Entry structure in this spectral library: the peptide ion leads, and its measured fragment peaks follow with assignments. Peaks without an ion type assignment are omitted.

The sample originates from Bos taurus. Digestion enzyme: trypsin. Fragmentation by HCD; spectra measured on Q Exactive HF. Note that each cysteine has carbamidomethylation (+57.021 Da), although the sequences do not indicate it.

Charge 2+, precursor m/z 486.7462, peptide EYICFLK
120.081 Th / 124 immonium F,
129.102 Th / 141 y1-18,
130.086 Th / 89 y1-17,
133.043 Th / 95 immonium C(cam),
136.076 Th / 270 immonium Y,
147.113 Th / 290 y1,
242.187 Th / 51 y2-18,
246.129 Th / 28 int IC-28,
249.160 Th / 68 int YI-28,
260.197 Th / 374 y2,
265.118 Th / 448 a2,
274.122 Th / 193 int IC,
275.102 Th / 64 b2-18,
277.156 Th / 38 int YI,
280.111 Th / 220 int CF-28,
293.114 Th / 63 b2,
308.106 Th / 360 int CF,
340.691 Th / 37 y5(2+),
388.189 Th / 59 b3-18,
407.264 Th / 301 y3,
421.190 Th / 322 int ICF,
437.185 Th / 28 int YIC,
548.213 Th / 20 b4-18,
549.286 Th / 23 y4-18,
550.270 Th / 64 y4-17,
567.294 Th / 1000 y4,
680.378 Th / 515 y5,
843.442 Th / 49 y6
Certainty: 0.99